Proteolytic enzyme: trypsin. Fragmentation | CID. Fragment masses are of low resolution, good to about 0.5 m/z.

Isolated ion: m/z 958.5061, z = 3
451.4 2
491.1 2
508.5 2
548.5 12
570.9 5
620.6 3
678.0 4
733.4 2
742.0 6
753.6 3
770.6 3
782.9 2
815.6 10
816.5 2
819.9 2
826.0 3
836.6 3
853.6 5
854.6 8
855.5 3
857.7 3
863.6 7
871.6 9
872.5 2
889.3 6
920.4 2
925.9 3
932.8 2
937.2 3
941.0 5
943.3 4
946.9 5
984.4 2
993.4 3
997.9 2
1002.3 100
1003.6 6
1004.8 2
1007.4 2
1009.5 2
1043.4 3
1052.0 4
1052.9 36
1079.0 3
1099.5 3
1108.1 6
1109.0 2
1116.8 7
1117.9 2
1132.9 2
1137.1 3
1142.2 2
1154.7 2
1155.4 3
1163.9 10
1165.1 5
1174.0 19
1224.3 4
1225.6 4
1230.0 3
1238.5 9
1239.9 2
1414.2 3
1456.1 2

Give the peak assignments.
1002.3 y11++
1052.9 y12++
1174.0 y14++
548.5 y2
1163.9 b17++
815.6 y8++
1238.5 y15++
871.6 b8
854.6 b8-NH3
1116.8 y13++
889.3 y9++
855.5 b8-NH3 isotope
872.5 b8 isotope
451.4 y1
1239.9 y5

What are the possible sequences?
DGLLENQTPEFFQDVC[Carbamidomethyl]K[TMTpro]PK[TMTpro] (0.99)

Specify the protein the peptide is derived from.
Fatty acid synthase (FASN, P49327), residues 1977 to 1995.

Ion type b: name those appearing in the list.
b8 and b17.